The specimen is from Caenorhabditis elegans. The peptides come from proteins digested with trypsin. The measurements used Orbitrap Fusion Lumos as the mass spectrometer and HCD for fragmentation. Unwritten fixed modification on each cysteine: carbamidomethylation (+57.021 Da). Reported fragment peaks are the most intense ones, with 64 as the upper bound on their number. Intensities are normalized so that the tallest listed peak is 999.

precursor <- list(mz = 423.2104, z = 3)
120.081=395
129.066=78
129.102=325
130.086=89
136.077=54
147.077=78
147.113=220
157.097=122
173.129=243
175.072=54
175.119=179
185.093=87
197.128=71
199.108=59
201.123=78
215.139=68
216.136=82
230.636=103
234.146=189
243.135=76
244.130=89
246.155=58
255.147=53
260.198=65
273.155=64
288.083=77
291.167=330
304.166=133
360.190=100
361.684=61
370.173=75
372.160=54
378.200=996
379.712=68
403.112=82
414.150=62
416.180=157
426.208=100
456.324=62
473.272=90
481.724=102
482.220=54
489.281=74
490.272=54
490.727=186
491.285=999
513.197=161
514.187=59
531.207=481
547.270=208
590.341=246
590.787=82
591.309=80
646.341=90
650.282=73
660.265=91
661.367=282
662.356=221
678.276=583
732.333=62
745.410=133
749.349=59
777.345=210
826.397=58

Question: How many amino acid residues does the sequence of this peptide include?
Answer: 12 residues in total.

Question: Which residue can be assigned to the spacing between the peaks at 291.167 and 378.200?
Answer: Spacing 87.033 -> serine (S), residue mass 87.032.

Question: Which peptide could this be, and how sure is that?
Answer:
1. KDGDDFVISGSK	99%

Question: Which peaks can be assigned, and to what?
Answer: 147.113 -> y1, 234.146 -> y2, 291.167 -> y3, 378.200 -> y4, 491.285 -> y5, 244.130 -> b2, 416.180 -> b4, 531.207 -> b5, 678.276 -> b6, 777.345 -> b7, 129.102 -> y1-H2O, 130.086 -> y1-NH3, 360.190 -> y4-H2O, 473.272 -> y5-H2O, 513.197 -> b5-H2O, 660.265 -> b6-H2O, 216.136 -> a2, 273.155 -> a3, 650.282 -> a6, 749.349 -> a7, 173.129 -> internal-IS-CO, 201.123 -> internal-IS, 288.083 -> internal-DGD, 403.112 -> internal-DGDD, 120.081 -> imm F

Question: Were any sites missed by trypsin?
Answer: Cleavage was missed after K1, for a total of 1.

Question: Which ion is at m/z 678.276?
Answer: m/z 678.276 is identified as b6, representing the first 6 residues (KDGDDF), charge 1+.

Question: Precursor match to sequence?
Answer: The calculated value is m/z 423.2103, and the resulting error is +0.1 ppm.